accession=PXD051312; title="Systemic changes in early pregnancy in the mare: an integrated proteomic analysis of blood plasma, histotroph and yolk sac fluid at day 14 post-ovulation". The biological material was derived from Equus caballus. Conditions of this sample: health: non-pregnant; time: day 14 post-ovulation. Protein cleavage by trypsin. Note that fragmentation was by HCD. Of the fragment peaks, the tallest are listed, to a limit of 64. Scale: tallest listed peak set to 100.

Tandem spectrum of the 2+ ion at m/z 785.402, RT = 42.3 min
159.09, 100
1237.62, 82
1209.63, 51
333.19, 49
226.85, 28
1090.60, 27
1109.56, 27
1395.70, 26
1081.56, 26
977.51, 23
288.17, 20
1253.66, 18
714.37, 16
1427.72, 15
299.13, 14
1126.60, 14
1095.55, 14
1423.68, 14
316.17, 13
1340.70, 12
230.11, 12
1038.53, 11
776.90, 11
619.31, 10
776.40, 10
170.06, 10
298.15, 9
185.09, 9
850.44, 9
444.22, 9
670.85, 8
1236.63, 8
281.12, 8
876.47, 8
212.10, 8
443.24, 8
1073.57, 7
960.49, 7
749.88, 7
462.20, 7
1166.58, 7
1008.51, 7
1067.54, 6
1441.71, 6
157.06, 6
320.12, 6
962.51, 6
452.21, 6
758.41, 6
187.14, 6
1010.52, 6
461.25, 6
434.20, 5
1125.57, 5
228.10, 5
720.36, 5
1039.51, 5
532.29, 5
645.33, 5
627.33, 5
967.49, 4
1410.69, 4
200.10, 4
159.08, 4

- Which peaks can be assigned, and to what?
  333.19 (y2) | 461.25 (y3) | 532.29 (y4) | 619.31 (y5) | 720.36 (y6) | 876.47 (y7) | 977.51 (y8) | 1090.60 (y9) | 1253.66 (y10) | 627.33 (y10 2+) | 1340.70 (y11) | 670.85 (y11 2+) | 1427.72 (y12) | 714.37 (y12 2+) | 749.88 (y13 2+) | 230.11 (b3) | 850.44 (b8) | 1038.53 (b10) | 1109.56 (b11) | 1237.62 (b12) | 1423.68 (b13) | 316.17 (y2-NH3) | 443.24 (y3-H2O) | 444.22 (y3-NH3) | 960.49 (y8-NH3) | 1073.57 (y9-NH3) | 1236.63 (y10-NH3) | 1410.69 (y12-NH3) | 212.10 (b3-H2O) | 299.13 (b4-H2O) | 462.20 (b5-H2O) | 1010.52 (a10) | 1081.56 (a11) | 1209.63 (a12) | 1395.70 (a13) | 776.40 (parent-H2O 2+) | 776.90 (parent-NH3 2+) | 200.10 (int. AQ) | 159.09 (imm(W))

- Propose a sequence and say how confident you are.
  AASSYLTRTSAQWK
Confidence in the match: very high

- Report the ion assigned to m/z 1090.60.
  Peak at m/z 1090.60, assigned y9: the last 9 residues (LTRTSAQWK), charge 1+.

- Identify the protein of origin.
  Immmunoglobulin lambda light chain variable region (IGL, A0A0A1E6N5), residues 198 to 211; it is shared, with other genes numbering 8.